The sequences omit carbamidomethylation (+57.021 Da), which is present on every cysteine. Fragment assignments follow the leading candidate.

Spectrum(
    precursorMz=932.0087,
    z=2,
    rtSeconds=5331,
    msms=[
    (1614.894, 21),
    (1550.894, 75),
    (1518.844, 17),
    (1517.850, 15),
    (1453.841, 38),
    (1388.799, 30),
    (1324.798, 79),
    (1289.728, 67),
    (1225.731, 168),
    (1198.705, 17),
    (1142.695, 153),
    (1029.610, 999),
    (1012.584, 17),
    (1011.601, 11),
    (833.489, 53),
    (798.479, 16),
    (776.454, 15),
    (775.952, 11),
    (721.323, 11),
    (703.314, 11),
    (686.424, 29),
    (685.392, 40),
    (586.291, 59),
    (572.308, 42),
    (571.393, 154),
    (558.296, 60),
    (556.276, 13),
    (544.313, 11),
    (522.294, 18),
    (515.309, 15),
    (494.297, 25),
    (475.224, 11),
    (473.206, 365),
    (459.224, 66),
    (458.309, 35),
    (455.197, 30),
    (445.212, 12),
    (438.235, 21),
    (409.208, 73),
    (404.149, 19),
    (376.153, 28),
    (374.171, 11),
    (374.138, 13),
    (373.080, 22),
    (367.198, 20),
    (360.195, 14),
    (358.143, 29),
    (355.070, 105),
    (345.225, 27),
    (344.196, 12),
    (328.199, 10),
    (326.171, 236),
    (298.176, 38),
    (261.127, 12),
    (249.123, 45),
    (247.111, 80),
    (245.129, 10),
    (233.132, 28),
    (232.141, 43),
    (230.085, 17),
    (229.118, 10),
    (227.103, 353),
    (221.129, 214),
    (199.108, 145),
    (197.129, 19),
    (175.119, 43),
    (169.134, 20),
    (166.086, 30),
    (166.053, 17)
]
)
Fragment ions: y1 at 175.119, y2 at 232.141, y3 at 345.225, y4 at 458.309, y5 at 571.393, y6 at 686.424, y7 at 833.489, y9 at 1029.610, y9^2 at 515.309, y10 at 1142.695, y11 at 1289.728, y12 at 1388.799, y13 at 1517.850, y14 at 1614.894, b2 at 249.123, b4 at 475.224, b6 at 721.323, y3-NH3 at 328.199, y9-H2O at 1011.601, y9-NH3 at 1012.584, y11-CH4SO at 1225.731, y12-CH4SO at 1324.798, y13-CH4SO at 1453.841, y14-CH4SO at 1550.894, b5-H2O at 556.276, b6-H2O at 703.314, a2 at 221.129, internal PV-CO at 169.134, internal PV at 197.129, internal PE-CO at 199.108, internal PE at 227.103, internal EV at 229.118, internal M[Oxidation]I-CO at 233.132, internal FP at 245.129, internal VM[Oxidation] at 247.111, internal M[Oxidation]I at 261.127, internal PEV at 326.171, internal PVF at 344.196, internal EVM[Oxidation]-H2O at 358.143, internal VM[Oxidation]I at 360.195, internal FPE at 374.171, internal EVM[Oxidation] at 376.153, internal PVFD at 459.224, internal PEVM[Oxidation] at 473.206, internal PVFDI at 572.308, internal PEVM[Oxidation]I at 586.291, internal PVFDIL at 685.392, y13 iso1 at 1518.844
Rank 1: TFPEVM[Oxidation]IPVFDILLGR (very high)
Molecular formula: C88H139N19O23S | Precursor error: +0.9 ppm | Share of listed intensity explained: 87% | Bonds covered: 13 of 15 | Protein's organism: Homo sapiens

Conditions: Biological source: Homo sapiens. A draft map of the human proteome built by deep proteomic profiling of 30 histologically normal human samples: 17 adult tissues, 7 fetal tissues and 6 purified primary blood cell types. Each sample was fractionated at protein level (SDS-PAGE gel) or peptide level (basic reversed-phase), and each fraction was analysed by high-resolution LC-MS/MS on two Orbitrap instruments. The proteins had been digested by trypsin. Peptide fragmentation: HCD.